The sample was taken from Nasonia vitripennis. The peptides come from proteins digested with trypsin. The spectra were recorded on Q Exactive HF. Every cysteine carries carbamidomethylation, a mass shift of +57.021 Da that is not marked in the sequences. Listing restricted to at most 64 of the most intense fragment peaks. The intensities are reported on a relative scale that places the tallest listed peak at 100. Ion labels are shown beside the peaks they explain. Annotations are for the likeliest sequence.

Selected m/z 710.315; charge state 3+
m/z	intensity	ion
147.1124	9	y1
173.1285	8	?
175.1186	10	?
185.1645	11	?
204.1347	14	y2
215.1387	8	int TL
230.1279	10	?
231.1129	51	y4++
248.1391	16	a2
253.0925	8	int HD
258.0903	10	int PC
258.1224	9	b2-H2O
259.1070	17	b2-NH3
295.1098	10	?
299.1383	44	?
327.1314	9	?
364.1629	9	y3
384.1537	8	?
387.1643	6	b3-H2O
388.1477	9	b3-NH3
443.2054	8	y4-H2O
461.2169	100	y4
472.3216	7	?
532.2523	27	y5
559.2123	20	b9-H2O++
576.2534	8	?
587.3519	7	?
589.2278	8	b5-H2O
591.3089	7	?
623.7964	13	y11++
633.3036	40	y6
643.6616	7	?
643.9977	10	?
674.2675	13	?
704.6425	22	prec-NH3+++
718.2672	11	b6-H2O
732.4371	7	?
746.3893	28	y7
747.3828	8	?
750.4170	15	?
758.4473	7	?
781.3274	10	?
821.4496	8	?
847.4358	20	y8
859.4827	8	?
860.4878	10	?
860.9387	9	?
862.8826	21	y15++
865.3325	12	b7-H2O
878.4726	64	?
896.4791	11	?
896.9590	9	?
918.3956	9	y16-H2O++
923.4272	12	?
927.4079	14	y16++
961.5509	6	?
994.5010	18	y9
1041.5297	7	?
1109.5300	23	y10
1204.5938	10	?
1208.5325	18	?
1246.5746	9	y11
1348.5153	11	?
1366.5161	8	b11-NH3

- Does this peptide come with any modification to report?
  No reportable modification.

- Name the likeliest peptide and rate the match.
  QFESDEFHDFTLTAPCGK
Confidence: very strong
Lower-ranked matches: -